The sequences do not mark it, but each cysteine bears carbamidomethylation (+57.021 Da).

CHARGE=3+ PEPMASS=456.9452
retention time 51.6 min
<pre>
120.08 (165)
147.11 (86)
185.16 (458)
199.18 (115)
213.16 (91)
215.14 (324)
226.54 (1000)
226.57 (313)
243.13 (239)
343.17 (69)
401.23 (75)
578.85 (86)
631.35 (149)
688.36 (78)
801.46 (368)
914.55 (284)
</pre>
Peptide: VIEILGIEQARK
Conf.: 90%
Alternatives: none in contention
Modifications: none
Theoretical neutral mass: 1367.8136 Da
Precursor error: +0.1 ppm
Residues the ladder does not order: V1-I2, E3-I4, G6-I7, E8-R11
Fragment assignments: a2 at 185.16, y7 at 801.46, int. IE-CO at 215.14, y8 at 914.55, int. IE at 243.13, y5 at 631.35, b2 at 213.16, y1 at 147.11, y10++ at 578.85, y7++ at 401.23

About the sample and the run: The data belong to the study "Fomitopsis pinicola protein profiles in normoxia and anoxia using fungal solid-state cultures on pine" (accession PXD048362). Source organism: Fomitopsis pinicola. Digestion protease: trypsin. Acquisition instrument: Orbitrap Exploris 480.